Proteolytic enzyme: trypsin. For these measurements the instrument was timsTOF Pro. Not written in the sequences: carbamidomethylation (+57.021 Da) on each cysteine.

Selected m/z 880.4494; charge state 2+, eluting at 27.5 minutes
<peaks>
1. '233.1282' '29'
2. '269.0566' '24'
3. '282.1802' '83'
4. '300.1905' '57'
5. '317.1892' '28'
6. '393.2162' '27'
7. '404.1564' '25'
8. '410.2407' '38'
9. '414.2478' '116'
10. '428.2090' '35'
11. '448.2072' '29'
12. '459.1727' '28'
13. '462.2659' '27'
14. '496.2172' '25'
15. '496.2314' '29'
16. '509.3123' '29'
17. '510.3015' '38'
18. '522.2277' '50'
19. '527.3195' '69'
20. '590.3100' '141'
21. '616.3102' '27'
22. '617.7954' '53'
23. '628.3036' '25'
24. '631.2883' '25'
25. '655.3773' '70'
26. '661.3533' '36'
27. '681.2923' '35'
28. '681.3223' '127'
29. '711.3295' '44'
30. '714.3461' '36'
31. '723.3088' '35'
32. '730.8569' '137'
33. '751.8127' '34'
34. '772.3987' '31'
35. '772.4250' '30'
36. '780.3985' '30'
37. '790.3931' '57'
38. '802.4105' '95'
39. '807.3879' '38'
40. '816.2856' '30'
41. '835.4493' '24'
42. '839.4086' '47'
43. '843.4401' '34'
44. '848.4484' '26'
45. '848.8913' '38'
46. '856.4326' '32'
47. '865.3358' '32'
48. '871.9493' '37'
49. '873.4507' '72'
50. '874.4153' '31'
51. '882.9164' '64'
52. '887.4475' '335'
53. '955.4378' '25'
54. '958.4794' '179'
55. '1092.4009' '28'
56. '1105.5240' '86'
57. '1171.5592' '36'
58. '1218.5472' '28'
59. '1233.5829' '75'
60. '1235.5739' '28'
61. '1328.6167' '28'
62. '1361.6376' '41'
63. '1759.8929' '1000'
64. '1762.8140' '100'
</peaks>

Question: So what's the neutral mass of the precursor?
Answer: Computed: 1758.884 Da. Method: (m/z − 1.00728) × 2.

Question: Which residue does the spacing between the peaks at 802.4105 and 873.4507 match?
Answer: A residue mass of 71.0371, that of alanine (A), matches the observed gap of 71.0402.

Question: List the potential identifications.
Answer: LSVVQQM[+15.9949]APEAQDVTK - very high, 99%

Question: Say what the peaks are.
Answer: precursor (1759.8929), y8 (887.4475), y9 (958.4794), y5 (590.3100), y13++ (730.8569), y12++ (681.3223), b7 (802.4105), y10 (1105.5240), b3-H2O (282.1802), y11 (1233.5829), b8 (873.4507), b6 (655.3773), b5 (527.3195), b3 (300.1905), y7 (790.3931), y12 (1361.6376), y6 (661.3533), b8-NH3 (856.4326), y14++ (780.3985), b5-H2O (509.3123), precursor-CH4SO++ (848.4484)

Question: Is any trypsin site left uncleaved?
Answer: None were missed.

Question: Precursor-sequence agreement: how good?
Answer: Computed m/z 880.4484, giving +1.2 ppm error.